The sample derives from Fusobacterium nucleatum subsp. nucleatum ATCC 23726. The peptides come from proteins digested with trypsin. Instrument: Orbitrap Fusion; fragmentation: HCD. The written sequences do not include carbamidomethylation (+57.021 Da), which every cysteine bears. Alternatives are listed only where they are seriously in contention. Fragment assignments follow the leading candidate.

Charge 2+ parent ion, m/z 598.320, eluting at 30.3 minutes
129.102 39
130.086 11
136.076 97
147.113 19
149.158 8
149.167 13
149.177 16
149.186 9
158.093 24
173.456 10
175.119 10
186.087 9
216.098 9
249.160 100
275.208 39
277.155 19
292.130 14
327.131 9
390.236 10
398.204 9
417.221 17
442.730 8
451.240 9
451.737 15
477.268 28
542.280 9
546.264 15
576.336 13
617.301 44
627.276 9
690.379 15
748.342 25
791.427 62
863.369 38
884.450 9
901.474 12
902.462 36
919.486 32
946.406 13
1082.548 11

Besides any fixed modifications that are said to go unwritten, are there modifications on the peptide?
None to report.

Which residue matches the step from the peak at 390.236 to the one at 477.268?
They sit 87.032 apart, and that matches serine (S) (residue mass 87.032).

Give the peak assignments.
129.102 (y1-H2O); 130.086 (y1-NH3); 136.076 (immonium Y); 147.113 (y1); 216.098 (internal TN); 249.160 (a2); 275.208 (y2); 277.155 (b2); 292.130 (internal YQ); 390.236 (y3); 451.240 (y8-H2O 2+); 451.737 (y8-NH3 2+); 477.268 (y4); 576.336 (y5); 690.379 (y6); 791.427 (y7); 901.474 (y8-H2O); 902.462 (y8-NH3); 919.486 (y8); 1082.548 (y9)

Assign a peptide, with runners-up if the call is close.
{"LYQTNVSDKK": "secure"}
Likely co-fragmented peptide: NAM(+15.99)DMAENQR (2+, m/z 598.25): 175.119 (y1); 186.087 (b2); 417.221 (y3); 546.264 (y4); 617.301 (y5); 748.342 (y6); 863.369 (y7)